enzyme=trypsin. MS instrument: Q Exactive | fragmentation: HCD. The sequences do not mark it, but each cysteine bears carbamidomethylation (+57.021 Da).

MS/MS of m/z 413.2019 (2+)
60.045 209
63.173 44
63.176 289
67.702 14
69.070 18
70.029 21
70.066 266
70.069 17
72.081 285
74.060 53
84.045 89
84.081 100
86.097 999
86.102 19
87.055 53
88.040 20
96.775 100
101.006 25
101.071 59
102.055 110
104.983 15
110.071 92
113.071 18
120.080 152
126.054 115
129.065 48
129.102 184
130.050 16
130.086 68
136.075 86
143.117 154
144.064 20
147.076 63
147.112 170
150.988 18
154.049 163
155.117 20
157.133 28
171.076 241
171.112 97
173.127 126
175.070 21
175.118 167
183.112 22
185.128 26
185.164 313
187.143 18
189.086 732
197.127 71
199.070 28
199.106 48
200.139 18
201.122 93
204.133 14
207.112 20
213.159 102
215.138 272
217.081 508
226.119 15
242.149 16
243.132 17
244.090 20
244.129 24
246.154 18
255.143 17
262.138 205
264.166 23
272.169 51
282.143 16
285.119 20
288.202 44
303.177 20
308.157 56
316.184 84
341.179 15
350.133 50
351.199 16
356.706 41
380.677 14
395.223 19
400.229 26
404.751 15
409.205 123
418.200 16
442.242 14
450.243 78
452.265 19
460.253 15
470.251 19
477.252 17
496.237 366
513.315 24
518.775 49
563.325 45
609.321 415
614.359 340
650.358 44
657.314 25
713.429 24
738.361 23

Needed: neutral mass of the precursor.
M = (m/z − 1.00728) × 2 = 824.389 Da.

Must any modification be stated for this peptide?
Modifications to report: none.

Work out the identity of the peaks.
147.112: y1, 262.138: y2, 409.205: y3, 496.237: y4, 609.321: y5, 738.361: y6, 217.081: b2, 129.102: y1-H2O, 130.086: y1-NH3, 244.129: y2-H2O, 199.070: b2-H2O, 60.045: a1, 189.086: a2, 173.127: int IS-CO, 183.112: int IS-H2O, 201.122: int IS, 215.138: int EI-CO, 243.132: int EI, 350.133: int SFD, 84.045: imm. E-H2O, 84.081: imm. K-NH3, 86.097: imm. L/I, 88.040: imm. D, 102.055: imm. E, 120.080: imm. F

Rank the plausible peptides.
SEISFDK
Match confidence: 0.99
Alternatives: none